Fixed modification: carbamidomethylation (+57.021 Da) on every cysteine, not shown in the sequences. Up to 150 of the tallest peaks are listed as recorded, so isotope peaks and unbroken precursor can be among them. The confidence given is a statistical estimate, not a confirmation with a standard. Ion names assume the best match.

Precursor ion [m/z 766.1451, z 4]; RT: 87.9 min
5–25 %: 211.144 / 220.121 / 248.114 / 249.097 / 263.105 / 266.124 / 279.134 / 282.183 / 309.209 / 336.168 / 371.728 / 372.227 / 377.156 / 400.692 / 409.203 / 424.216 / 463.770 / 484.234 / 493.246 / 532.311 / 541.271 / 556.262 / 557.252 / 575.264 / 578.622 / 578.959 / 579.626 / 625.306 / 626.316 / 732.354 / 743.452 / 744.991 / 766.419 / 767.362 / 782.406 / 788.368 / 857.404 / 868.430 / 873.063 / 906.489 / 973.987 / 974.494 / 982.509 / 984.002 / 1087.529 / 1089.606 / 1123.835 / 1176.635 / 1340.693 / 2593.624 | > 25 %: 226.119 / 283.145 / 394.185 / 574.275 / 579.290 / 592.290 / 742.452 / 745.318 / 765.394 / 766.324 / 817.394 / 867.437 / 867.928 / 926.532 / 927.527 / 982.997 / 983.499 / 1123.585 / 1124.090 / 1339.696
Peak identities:
mz,ion
211.144,int LP
226.119,int QP
248.114,b2-H2O+
249.097,b2-NH3+
266.124,b2+
282.183,int PAL
336.168,b6-H2O++
371.728,y8++
372.227,y8++ isotope
377.156,b3-NH3+
394.185,b3+
400.692,b7-NH3++
409.203,b7++
463.770,y10++
484.234,b9-H2O++
493.246,b9++
532.311,y6+
541.271,b10-NH3++
574.275,b5-H2O+
575.264,b5-NH3+
592.290,b5+
742.452,y8+
743.452,y8+ isotope
817.394,b7+
926.532,y10+
973.987,y18-NH3++
974.494,y18-NH3++ isotope
982.509,y18++
1089.606,y11+
1176.635,y12+
1339.696,y13+
1340.693,y13+ isotope
Call: QHQPTPQPALPYNHIYSYPSPITAAAAK
P(correct): 90%
Other possibilities: none
Theoretical neutral mass: 3060.5458 Da
Intensity explained: 45%
Cleavages seen: 12 of 27
From protein: Paired box protein Pax-9 (PAX9, P55771)
Species: Homo sapiens

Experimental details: Taxonomy: Homo sapiens. Experimental condition: strain: COLO320. Peptides were generated by digestion with trypsin. Fragmentation by HCD.